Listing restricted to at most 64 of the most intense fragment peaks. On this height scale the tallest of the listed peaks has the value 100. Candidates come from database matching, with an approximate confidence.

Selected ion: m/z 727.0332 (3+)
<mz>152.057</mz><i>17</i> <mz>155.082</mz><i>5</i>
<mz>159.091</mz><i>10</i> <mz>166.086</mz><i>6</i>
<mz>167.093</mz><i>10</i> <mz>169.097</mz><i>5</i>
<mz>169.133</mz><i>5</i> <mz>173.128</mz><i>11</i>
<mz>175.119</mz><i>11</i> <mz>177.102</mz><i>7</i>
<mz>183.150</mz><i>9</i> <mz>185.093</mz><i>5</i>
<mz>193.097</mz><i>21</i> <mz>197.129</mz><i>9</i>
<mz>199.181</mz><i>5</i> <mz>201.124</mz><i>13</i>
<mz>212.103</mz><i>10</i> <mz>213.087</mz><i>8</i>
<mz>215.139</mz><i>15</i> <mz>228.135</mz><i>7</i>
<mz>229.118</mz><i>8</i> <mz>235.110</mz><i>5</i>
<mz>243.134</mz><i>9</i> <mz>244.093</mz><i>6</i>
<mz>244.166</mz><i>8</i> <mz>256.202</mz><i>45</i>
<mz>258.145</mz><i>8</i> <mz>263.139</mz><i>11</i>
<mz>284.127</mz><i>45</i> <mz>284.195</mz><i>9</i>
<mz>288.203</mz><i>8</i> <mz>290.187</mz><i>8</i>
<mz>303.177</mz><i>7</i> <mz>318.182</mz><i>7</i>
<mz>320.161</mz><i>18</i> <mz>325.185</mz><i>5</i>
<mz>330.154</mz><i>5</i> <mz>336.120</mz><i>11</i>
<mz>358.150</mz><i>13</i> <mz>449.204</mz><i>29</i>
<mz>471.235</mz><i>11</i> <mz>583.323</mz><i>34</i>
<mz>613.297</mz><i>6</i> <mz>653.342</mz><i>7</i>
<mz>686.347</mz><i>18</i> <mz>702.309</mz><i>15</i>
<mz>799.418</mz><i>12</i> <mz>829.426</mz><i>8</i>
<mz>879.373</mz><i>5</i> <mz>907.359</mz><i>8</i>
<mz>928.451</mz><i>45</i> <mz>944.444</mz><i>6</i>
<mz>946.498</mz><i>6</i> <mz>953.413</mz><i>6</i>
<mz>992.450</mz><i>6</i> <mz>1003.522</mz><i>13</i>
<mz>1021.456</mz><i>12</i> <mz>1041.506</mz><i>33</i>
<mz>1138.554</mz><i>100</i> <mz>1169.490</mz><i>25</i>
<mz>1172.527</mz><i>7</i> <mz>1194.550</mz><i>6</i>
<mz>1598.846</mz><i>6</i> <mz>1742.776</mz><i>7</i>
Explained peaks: y7 (829.426); y8 (944.444); y9 (1041.506); y10 (1138.554); b2 (358.150); b3 (471.235); b6 (799.418); b7 (928.451); b5-H2O (653.342); a1 (167.093); a2 (330.154); immonium W (159.091)
Proposed sequence: [+57.0215]-HYLLSQEIPPDWDQGPVK 25%; H[+57.0215]YLLSQEIPPDWDQGPVK 15%
Same sequence; the site is what is uncertain.

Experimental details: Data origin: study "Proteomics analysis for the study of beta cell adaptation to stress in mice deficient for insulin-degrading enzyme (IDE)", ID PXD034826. Sample source (organism): Mus musculus. Recorded for this sample: strain: NOD; material: pancreatic islets. Enzyme: trypsin. Instrument = timsTOF. Multiply charged fragments may be listed at their singly charged m/z, since the data were charge-deconvoluted.